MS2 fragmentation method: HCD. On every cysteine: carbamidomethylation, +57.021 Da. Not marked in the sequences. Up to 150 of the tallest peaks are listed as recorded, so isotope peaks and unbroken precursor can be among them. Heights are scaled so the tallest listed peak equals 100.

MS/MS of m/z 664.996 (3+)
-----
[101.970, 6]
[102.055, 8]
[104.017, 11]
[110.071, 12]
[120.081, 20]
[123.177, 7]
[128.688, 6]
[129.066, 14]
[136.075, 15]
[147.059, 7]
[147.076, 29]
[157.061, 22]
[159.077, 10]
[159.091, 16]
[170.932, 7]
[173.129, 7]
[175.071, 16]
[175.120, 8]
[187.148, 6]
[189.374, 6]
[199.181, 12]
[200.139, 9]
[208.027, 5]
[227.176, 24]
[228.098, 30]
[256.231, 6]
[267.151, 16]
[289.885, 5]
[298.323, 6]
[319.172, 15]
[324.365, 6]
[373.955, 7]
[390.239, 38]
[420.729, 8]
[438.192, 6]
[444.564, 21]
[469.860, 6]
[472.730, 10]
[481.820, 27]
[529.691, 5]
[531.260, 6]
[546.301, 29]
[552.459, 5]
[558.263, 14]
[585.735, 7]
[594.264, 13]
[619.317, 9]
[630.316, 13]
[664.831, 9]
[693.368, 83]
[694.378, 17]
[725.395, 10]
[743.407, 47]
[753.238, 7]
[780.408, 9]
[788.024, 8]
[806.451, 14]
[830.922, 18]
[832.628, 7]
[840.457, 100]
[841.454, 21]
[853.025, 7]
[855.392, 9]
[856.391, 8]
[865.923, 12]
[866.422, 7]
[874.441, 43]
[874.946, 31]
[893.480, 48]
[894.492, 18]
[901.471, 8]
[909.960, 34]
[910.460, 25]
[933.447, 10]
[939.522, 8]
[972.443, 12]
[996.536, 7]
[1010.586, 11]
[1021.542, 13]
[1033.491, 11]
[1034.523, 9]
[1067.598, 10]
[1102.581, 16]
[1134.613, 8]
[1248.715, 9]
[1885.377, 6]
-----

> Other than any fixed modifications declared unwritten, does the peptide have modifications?
Nope.

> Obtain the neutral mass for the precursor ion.
1991.966 Da, calculated as (m/z − 1.00728) × 3.

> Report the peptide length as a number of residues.
19 amino acid residues.

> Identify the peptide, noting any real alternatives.
- SSASTSSHNLQSIFNIGSR (prob. 99%)

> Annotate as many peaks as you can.
Imm-H 110.071; Imm-F 120.081; a2 147.076; b2-H2O 157.061; SA internal 159.077; b2 175.071; y1 175.120; b3-H2O 228.098; y3 319.172; y5 546.301; b12^2 594.264; y6 693.368; y14^2 780.408; y7 806.451; y15^2 830.922; y16-NH3^2 865.923; y16-NH3^2 M+1 866.422; y16^2 874.441; y16^2 M+1 874.946; y8 893.480; y17^2 909.960; y17^2 M+1 910.460; b10 972.443; y9 1021.542; y10 1134.613

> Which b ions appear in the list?
b2, b10 and b12.